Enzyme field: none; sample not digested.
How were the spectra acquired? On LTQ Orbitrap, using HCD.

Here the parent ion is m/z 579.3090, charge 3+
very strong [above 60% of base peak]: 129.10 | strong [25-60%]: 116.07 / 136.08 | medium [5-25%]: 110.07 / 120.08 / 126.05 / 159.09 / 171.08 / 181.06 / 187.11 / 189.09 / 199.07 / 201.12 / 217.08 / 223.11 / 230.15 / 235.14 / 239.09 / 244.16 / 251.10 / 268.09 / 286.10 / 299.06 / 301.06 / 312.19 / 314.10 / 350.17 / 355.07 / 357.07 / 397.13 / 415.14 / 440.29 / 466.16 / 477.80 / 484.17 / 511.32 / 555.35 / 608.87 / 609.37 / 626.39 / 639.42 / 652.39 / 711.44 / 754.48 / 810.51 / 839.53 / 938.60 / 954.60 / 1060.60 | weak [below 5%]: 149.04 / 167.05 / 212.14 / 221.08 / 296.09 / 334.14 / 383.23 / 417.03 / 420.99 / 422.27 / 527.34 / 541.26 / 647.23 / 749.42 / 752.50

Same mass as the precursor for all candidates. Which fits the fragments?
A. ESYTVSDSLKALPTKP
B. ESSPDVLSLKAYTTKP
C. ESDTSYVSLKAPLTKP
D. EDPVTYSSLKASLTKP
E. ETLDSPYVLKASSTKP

ESDTSYVSLKAPLTKP, listed as C. Matched b and y ions per candidate: 8 for A, 3 for B, 11 for C, 2 for D and 2 for E.

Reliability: firm
Peaks accounted for: 116.07 [y(1)]; 136.08 [immonium Y]; 189.09 [a(2)]; 199.07 [b(2)-H2O]; 440.29 [y(4)-H2O]; 415.14 [b(4)-H2O]; 555.35 [y(5)]; 244.16 [y(2)]; 217.08 [b(2)]; 954.60 [y(9)]; 314.10 [b(3)-H2O]; 652.39 [y(12)^2]; 626.39 [y(6)]; 754.48 [y(7)]; 609.37 [y(11)^2+i]; 608.87 [y(11)^2]; 312.19 [int. PLT]; 477.80 [y(9)^2]; 350.17 [int. SYV]; 527.34 [y(10)^2]; 383.23 [int. APLT]